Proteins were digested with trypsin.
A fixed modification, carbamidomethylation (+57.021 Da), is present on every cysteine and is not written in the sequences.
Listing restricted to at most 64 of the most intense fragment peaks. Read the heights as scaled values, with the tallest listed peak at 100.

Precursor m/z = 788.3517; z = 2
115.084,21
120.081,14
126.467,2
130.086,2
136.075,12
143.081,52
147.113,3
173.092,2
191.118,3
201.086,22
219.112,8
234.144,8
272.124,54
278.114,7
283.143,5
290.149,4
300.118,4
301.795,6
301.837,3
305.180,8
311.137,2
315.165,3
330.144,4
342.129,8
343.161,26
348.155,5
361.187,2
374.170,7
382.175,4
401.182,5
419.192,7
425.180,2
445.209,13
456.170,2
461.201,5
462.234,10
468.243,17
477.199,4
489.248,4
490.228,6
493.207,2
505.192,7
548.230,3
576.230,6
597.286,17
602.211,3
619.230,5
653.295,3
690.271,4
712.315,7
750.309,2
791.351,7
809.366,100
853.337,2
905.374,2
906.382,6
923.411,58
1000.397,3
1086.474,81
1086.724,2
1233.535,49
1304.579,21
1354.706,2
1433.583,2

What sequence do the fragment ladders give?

In neutral form, the 2+ precursor at m/z 788.3517 has a mass of 1574.689 Da.

Beginning at water plus a proton (19.018), read the y ions from the C-terminus:
y1 147.113: +128.095 = K
y2 234.144: +87.031 = S
y3 305.180: +71.036 = A
y4 468.243: +163.063 = Y
y5 597.286: +129.043 = E
y6 712.315: +115.029 = D
y7 809.366: +97.051 = P
y8 923.411: +114.045 = N
y9 1086.474: +163.063 = Y
y10 1233.535: +147.061 = F
y11 1304.579: +71.044 = A
Remaining mass between the last y ion and MH+: 271.12 = a gap, perhaps D + R

The b-ion series, read from the N-terminus, with a start of 1.007 (one proton):
b2 143.081: +142.074 = a gap consistent with A + A
b3 272.124: +129.043 = E
b4 343.161: +71.037 = A
b5 490.228: +147.067 = F
b6 653.295: +163.067 = Y

Sequence with mass gaps: [142.074]EAFYNPDEYASK.

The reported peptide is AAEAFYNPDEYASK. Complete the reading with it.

142.074: AA, 142.074 by calculation
Peptide mass: 1574.689 Da (calculated).

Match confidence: 0.99
Explained peaks: a2 = 115.084; imm. F = 120.081; y1-17 = 130.086; imm. Y = 136.075; b2 = 143.081; y1 = 147.113; int AE-28 = 173.092; int AF-28 = 191.118; int AE = 201.086; int AF = 219.112; y2 = 234.144; b3 = 272.124; int YN = 278.114; int FY-28 = 283.143; y3 = 305.180; int FY = 311.137; a4 = 315.165; int EAF-18 = 330.144; int PDE = 342.129; b4 = 343.161; int EAF = 348.155; int AFY = 382.175; int AEAF = 419.192; int FYN = 425.180; int NPDE = 456.170; a5 = 462.234; y4 = 468.243; b5 = 490.228; int PDEY = 505.192; int PDEYA = 576.230; y5 = 597.286; b6 = 653.295; y6 = 712.315; b7-17 = 750.309; y7-18 = 791.351; y7 = 809.366; y8-17 = 906.382; y8 = 923.411; y9 = 1086.474; y10 = 1233.535; y11 = 1304.579